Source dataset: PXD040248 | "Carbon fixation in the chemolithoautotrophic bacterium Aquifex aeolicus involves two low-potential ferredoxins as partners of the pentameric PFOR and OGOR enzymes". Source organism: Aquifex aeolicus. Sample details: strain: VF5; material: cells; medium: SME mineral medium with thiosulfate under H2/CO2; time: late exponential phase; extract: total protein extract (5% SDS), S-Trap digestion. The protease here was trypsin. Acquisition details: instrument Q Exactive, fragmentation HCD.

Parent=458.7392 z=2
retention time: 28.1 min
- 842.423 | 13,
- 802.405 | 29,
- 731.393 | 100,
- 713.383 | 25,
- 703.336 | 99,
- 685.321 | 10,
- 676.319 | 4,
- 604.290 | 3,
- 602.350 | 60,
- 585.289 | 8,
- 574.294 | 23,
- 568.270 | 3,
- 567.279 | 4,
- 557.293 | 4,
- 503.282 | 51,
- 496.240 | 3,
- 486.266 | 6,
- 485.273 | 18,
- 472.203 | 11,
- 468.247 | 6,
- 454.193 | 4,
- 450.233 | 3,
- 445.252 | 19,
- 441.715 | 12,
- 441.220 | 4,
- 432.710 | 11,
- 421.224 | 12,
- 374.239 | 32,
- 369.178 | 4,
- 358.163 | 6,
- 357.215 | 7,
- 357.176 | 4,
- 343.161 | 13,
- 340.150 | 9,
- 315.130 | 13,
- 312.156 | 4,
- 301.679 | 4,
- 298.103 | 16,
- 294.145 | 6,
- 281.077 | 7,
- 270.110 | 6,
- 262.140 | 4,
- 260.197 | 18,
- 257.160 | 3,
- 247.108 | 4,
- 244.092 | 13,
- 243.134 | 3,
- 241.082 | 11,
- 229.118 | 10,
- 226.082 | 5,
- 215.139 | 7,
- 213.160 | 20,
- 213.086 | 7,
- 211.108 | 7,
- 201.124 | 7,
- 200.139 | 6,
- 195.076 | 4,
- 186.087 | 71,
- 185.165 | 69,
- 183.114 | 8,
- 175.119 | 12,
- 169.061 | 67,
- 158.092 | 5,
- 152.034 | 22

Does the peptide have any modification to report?
No, nothing to report.

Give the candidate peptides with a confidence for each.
{"GQEVENLK": "99%"}

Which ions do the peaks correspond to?
731.393: y6 | 186.087: b2 | 169.061: b2-NH3 | 602.350: y5 | 503.282: y4 | 374.239: y3 | 713.383: y6-H2O | 485.273: y4-H2O | 260.197: y2 | 298.103: b3-NH3 | 343.161: internal VEN | 244.092: internal EN | 315.130: b3 | 842.423: y7-NH3 | 421.224: y7-H2O^2 | 472.203: internal EVEN | 229.118: internal EV | 340.150: internal EVE-H2O | 201.124: internal EV-CO | 357.215: y3-NH3 | 211.108: internal EV-H2O | 358.163: internal EVE | 158.092: a2 | 226.082: internal EN-H2O | 301.679: y5^2 | 357.176: internal QEV
Likely interfering peptide: IVEEGNVR [z=2] - 175.119: y1 | 213.160: b2 | 445.252: y4 | 574.294: y5 | 703.336: y6 | 802.405: y7